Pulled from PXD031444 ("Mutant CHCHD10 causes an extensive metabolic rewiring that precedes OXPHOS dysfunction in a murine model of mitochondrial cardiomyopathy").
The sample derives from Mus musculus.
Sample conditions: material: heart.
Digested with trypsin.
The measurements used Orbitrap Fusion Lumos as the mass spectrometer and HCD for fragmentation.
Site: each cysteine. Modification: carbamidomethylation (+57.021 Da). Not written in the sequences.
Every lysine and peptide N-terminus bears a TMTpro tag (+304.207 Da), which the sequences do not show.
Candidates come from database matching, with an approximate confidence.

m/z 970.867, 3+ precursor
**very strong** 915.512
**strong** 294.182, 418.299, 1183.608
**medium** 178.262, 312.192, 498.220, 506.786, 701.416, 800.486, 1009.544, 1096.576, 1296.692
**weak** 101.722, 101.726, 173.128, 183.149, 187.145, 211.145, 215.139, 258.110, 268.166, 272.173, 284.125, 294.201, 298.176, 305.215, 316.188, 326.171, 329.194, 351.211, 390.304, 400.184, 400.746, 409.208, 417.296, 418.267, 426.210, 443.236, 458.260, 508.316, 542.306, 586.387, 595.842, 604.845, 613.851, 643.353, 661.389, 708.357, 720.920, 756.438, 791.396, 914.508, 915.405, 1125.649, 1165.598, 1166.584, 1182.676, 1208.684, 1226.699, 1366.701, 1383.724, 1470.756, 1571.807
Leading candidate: IPADVDPLTITSSLSSD(-h2o)GVLTVNGPR
Reliability: favoured, 80%
Not ruled out: none found
Marked peaks:
  915.512 b6
  418.299 b1
  294.182 int. PLT-H2O
  1183.608 y12
  1096.576 y11
  701.416 b4
  800.486 b5
  1296.692 y13
  1009.544 y10
  312.192 int. PLT
  498.220 int. PADVD
  1571.807 y16
  1383.724 y14
  443.236 y4
  1470.756 y15
  390.304 a1
  643.353 y6
  183.149 int. PL-CO
  1208.684 b9-H2O
  1125.649 b8
  756.438 y7
  211.145 int. PL
  542.306 y5
  329.194 y3
  215.139 int. LT
  586.387 b3
  187.145 int. LT-CO
  426.210 y4-NH3
  1166.584 y12-NH3
  1165.598 y12-H2O
  284.125 int. PAD
  298.176 int. TIT-H2O
  305.215 intact tag
  316.188 int. TIT
  326.171 int. DPL
  1226.699 b9
  1366.701 y14-NH3
  272.173 y2